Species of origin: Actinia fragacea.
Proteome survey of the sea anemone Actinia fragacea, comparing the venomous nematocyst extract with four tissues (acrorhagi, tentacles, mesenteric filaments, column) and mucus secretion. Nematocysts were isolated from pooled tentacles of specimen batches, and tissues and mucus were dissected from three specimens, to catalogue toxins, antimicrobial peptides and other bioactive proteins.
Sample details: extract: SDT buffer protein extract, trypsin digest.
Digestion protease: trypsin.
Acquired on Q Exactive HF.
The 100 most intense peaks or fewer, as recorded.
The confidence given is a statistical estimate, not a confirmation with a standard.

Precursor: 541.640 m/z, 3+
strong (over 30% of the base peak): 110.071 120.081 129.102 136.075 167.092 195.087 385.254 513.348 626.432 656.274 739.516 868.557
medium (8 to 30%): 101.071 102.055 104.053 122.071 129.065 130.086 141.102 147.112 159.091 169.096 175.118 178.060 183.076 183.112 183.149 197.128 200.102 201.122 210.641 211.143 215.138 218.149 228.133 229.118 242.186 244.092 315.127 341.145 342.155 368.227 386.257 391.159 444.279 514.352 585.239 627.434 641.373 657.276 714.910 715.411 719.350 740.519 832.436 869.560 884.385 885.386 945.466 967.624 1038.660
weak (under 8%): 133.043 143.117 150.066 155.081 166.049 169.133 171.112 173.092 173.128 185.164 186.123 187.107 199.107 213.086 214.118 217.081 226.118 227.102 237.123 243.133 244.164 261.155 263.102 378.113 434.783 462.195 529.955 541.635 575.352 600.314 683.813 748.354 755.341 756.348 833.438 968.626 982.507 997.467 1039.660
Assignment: GHFDQAVELLKPIR (prob. 0.99)
Elemental formula: C74H119N21O20
Theoretical neutral mass: 1621.8940 Da
Bonds covered: 10 of 13
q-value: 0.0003
Stretches of unproven order: G1-H2, D4-Q5, P12-I13
Fragment annotation: 101.071 -> imm. Q, 102.055 -> imm. E, 110.071 -> imm. H, 120.081 -> imm. F, 143.117 -> AV-CO internal, 167.092 -> a_2, 171.112 -> AV internal, 175.118 -> y_1, 183.149 -> PI-CO internal, 195.087 -> b_2, 200.102 -> QA internal, 201.122 -> VE-CO internal, 211.143 -> PI internal, 215.138 -> EL-CO internal, 229.118 -> VE internal, 242.186 -> LK internal, 243.133 -> EL internal, 244.092 -> DQ internal, 263.102 -> FD internal, 315.127 -> DQA internal, 342.155 -> b_3, 368.227 -> y_3-NH3, 385.254 -> y_3, 386.257 -> y_3 isotope, 391.159 -> FDQ internal, 434.783 -> y_7²⁺, 462.195 -> FDQA internal, 513.348 -> y_4, 514.352 -> y_4 isotope, 541.635 -> p³⁺, 575.352 -> y_10-NH3²⁺, 585.239 -> b_5, 626.432 -> y_5, 627.434 -> y_5 isotope, 641.373 -> y_11²⁺, 656.274 -> b_6, 657.276 -> b_6 isotope, 714.910 -> y_12²⁺, 715.411 -> y_12²⁺ isotope, 739.516 -> y_6, 740.519 -> y_6 isotope, 755.341 -> b_7, 756.348 -> b_7 isotope, 868.557 -> y_7, 869.560 -> y_7 isotope, 884.385 -> b_8, 885.386 -> b_8 isotope, 967.624 -> y_8, 968.626 -> y_8 isotope, 997.467 -> b_9, 1038.660 -> y_9, 1039.660 -> y_9 isotope